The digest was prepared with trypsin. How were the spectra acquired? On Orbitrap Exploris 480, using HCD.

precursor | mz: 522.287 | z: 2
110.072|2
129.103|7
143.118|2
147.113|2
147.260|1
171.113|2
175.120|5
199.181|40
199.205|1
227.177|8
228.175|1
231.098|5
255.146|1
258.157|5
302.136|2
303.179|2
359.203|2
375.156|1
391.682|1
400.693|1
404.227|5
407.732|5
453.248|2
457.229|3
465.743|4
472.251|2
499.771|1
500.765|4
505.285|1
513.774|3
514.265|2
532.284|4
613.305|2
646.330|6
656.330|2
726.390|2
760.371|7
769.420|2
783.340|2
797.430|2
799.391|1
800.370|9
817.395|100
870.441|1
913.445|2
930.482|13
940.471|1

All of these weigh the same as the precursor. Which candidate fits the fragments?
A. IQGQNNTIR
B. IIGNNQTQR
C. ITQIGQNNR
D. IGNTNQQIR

Chosen: B (IIGNNQTQR).

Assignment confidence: 0.99
Annotated peaks:
| m/z | ion |
|---|---|
| 143.118 | int. IG-CO |
| 171.113 | int. IG |
| 175.120 | y1+ |
| 199.181 | a2+ |
| 227.177 | b2+ |
| 303.179 | y2+ |
| 404.227 | y3+ |
| 457.229 | y8-NH3++ |
| 465.743 | y8++ |
| 513.774 | p-NH3++ |
| 532.284 | y4+ |
| 646.330 | y5+ |
| 760.371 | y6+ |
| 799.391 | y7-H2O+ |
| 800.370 | y7-NH3+ |
| 817.395 | y7+ |
| 913.445 | y8-NH3+ |
| 930.482 | y8+ |